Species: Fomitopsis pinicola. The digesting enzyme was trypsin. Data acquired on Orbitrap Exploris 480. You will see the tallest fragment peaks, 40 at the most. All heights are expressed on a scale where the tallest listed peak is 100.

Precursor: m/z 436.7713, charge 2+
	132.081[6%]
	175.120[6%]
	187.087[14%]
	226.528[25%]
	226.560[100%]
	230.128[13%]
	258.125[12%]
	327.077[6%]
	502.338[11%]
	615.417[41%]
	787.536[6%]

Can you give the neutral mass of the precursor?
871.528 Da. Working: subtract the proton mass 1.00728 from the m/z, then multiply by 2.

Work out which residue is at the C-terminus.
R, arginine.

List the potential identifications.
AWLTLLR
Probability: 95%

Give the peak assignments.
175.120,y1
230.128,a2
258.125,b2
502.338,y4
615.417,y5

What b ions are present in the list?
b2.

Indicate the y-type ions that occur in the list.
y1, y4 and y5.

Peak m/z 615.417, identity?
Ion: y5. m/z: 615.417. Corresponds to the last 5 residues (LTLLR), charge 1+.